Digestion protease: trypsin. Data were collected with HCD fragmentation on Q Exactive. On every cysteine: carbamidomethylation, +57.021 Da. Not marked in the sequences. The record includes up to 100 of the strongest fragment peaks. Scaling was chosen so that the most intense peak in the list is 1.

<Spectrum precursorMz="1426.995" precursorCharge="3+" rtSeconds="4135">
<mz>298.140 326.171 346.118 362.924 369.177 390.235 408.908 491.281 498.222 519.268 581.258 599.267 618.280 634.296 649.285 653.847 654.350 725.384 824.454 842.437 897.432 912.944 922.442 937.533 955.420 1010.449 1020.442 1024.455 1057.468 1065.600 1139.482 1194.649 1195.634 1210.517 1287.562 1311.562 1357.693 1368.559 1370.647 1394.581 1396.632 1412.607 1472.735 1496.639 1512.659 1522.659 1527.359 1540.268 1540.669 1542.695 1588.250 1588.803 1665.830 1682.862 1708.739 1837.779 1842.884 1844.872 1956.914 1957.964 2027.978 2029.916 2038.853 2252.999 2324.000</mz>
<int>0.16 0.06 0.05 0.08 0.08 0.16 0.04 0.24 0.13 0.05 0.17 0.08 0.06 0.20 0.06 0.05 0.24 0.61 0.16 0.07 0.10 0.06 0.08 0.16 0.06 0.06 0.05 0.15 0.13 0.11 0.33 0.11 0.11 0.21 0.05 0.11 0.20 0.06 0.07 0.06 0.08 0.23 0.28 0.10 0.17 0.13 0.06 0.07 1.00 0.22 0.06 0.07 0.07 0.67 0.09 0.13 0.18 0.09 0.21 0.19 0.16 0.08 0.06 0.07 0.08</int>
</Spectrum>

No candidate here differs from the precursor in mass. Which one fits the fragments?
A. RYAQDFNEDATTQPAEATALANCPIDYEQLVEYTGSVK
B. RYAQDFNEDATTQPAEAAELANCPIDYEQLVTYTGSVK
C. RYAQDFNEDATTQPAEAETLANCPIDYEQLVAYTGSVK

C

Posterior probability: 99%
Peaks accounted for:
390.235,y4
491.281,y5
654.350,y6
725.384,y7
824.454,y8
937.533,y9
1065.600,y10
1194.649,y11
1357.693,y12
1472.735,y13
1682.862,y15
1842.884,y16
1956.914,y17
2027.978,y18
519.268,b4
634.296,b5
1024.455,b8
1139.482,b9
1210.517,b10
1311.562,b11
1412.607,b12
1540.669,b13
1708.739,b15
1837.779,b16
1665.830,y15-NH3
912.944,y16-H2O²⁺
1394.581,b12-H2O
1522.659,b13-H2O
1010.449,b18-H2O²⁺
298.140,int(PAE)
326.171,int(PID)
346.118,int(ANC)
369.177,int(PAEA)
498.222,int(PAEAE)
599.267,int(PAEAET)
618.280,int(PIDYE)